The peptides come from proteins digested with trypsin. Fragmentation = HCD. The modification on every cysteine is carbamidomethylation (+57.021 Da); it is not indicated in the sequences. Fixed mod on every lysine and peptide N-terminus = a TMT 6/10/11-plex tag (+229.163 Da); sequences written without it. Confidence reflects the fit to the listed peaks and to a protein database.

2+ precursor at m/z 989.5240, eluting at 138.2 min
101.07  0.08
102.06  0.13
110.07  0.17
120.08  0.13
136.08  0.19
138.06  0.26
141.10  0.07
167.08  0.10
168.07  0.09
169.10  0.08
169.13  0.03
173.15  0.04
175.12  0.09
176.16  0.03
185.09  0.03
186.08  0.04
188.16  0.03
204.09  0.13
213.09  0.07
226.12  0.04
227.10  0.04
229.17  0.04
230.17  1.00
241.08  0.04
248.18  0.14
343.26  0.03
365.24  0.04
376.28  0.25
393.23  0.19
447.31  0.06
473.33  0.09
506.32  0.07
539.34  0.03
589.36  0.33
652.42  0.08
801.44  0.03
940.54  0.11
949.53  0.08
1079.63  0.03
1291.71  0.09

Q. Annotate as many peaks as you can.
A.
  230.17 cleaved tag
  589.36 b3-H3PO4
  376.28 y1
  136.08 imm Y
  393.23 b1
  940.54 precursor-H3PO4(2+)
  1291.71 y9
  652.42 y3
  101.07 imm Q
  506.32 b2
  365.24 a1
  539.34 y2
  1079.63 y7
  801.44 b5-H3PO4

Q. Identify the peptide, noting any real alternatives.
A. YIT[+79.9663]PDQLADLYK
Assignment confidence: near certain, 99%

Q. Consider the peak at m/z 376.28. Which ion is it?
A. m/z 376.28, ion y1, the last residue (K), charge 1+.

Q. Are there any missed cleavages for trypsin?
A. It has none.